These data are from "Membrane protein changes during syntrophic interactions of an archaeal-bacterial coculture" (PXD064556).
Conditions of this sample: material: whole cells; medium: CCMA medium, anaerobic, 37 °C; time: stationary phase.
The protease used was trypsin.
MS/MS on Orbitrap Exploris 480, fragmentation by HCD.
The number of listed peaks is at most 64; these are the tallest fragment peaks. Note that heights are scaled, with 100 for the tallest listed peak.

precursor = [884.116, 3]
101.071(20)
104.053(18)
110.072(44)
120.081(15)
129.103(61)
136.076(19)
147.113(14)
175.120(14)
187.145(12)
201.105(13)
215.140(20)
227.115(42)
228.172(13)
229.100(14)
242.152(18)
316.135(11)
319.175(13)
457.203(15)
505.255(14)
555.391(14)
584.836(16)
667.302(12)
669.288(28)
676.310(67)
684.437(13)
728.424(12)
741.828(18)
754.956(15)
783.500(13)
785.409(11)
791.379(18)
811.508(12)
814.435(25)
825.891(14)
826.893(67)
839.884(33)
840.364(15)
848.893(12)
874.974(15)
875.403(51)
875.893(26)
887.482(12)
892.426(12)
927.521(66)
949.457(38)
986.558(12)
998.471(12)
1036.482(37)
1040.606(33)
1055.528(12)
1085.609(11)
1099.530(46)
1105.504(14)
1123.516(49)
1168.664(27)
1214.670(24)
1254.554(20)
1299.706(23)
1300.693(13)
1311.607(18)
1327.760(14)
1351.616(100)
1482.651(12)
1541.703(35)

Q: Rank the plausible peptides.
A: LSALKGDEILQMPMSSGTTNAWGSR
Match confidence: high, 90%

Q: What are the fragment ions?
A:
m/z 1351.62: y13+
m/z 676.31: y13++
m/z 927.52: b9+
m/z 875.40: y8-NH3+
m/z 1123.52: y11+
m/z 949.46: y9+
m/z 1036.48: y10+
m/z 1040.61: b10+
m/z 1168.66: b11+
m/z 814.44: b8+
m/z 1299.71: b12+
m/z 101.07: imm Q
m/z 1254.55: y12+
m/z 104.05: imm M
m/z 791.38: y7+
m/z 242.15: int LQ
m/z 741.83: y14++
m/z 584.84: b11++
m/z 1105.50: y11-H2O+
m/z 505.26: y4+
m/z 229.10: int MP
m/z 175.12: y1+
m/z 319.18: y3+
m/z 201.11: int MP-CO
m/z 892.43: y8+
m/z 1482.65: y14+
m/z 667.30: y13-H2O++
m/z 316.14: int PMS
Probable co-eluting peptide: TIVKIEVVDGKVNILE [z=2] - b2+ 215.14, b5+ 555.39, b6+ 684.44, b7+ 783.50, y8+ 887.48, y9+ 986.56, y11+ 1214.67, y12+ 1327.76